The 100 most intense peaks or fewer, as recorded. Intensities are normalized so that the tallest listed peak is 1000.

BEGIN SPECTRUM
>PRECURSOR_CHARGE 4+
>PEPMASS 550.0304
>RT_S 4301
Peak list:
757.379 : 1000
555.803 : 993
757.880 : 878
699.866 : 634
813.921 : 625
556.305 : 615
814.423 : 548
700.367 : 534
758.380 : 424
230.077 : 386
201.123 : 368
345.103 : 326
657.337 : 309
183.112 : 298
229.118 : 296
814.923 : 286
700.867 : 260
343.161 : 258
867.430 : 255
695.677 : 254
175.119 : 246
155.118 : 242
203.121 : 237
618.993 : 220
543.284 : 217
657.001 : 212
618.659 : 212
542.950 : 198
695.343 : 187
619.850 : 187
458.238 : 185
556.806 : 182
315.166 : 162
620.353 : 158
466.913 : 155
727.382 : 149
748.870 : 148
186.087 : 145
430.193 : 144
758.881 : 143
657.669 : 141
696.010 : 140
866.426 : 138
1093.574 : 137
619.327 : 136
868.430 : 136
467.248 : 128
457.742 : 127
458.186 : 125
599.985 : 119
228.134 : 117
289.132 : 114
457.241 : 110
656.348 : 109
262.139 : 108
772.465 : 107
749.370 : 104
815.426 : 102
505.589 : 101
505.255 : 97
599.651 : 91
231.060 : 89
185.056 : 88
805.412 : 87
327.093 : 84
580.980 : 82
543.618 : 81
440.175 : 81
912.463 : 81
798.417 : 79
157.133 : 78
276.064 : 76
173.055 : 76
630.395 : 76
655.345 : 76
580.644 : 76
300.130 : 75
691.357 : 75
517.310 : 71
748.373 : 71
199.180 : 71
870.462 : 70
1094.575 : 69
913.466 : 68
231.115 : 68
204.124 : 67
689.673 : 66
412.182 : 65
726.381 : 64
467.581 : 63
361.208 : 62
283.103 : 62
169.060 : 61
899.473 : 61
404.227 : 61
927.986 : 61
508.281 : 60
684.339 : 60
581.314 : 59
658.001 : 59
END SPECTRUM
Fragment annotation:
y(1)	175.119
y(4)	458.238
y(8)(2+)	457.742
y(10)(2+)	555.803
y(11)(2+)	619.850
y(12)(2+)	699.866
y(12)(3+)	466.913
y(13)(2+)	757.379
y(13)(3+)	505.255
y(14)(2+)	813.921
y(14)(3+)	542.950
y(15)(2+)	870.462
y(15)(3+)	580.644
y(16)(3+)	599.651
y(17)(3+)	618.659
y(18)(3+)	657.001
y(19)(3+)	695.343
b(2)	229.118
b(5)	458.186
b(14)(2+)	748.870
y(6)-17	684.339
y(10)-17	1093.574
y(12)-17(2+)	691.357
y(13)-18(2+)	748.373
y(14)-17(2+)	805.412
b(5)-18	440.175
a(2)	201.123
a(5)	430.193
internal DG	173.055
internal GGL	228.134
internal DGG	230.077
internal DD	231.060
internal DC(cam)	276.064
internal C(cam)K	289.132
internal DGGL	343.161
internal DDGG	345.103
y(12)(3+) isotope	467.248
y(12)(3+) 2nd isotope	467.581
y(13)(3+) isotope	505.589
y(14)(3+) isotope	543.284
y(14)(3+) 2nd isotope	543.618
y(10)(2+) isotope	556.305
y(10)(2+) 2nd isotope	556.806
y(15)(3+) isotope	580.980
y(15)(3+) 2nd isotope	581.314
y(16)(3+) isotope	599.985
y(17)(3+) isotope	618.993
y(17)(3+) 2nd isotope	619.327
y(11)(2+) isotope	620.353
y(18)(3+) isotope	657.337
y(18)(3+) 2nd isotope	657.669
y(18)(3+) 3rd isotope	658.001
y(19)(3+) isotope	695.677
y(19)(3+) 2nd isotope	696.010
y(12)(2+) isotope	700.367
y(12)(2+) 2nd isotope	700.867
b(14)(2+) isotope	749.370
y(13)(2+) isotope	757.880
y(13)(2+) 2nd isotope	758.380
y(13)(2+) 3rd isotope	758.881
y(14)(2+) isotope	814.423
y(14)(2+) 2nd isotope	814.923
y(14)(2+) 3rd isotope	815.426
y(10)-17 isotope	1094.575
Possible peptides:
- LDDGGLIDC(cam)KPVNVSRPGER (confident)
Modified residues: carbamidomethylation on C9; Mass error: -1.5 ppm; Cleavages seen: 14 of 19; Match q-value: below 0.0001; Protein: Spermidine/putrescine import ATP-binding protein PotA (potA, Q5LMU0); Protein positions: 270-289; Species: Ruegeria pomeroyi; Order not fixed by the main ion series: P11-V12, N13-V14, S15-R16, P17-E19

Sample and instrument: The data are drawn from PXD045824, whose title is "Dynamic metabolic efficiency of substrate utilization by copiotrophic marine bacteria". The study's record names Alteromonas macleodii and Ruegeria pomeroyi DSS-3. The digest was prepared with trypsin. Tandem mass spectra were obtained on Orbitrap Fusion.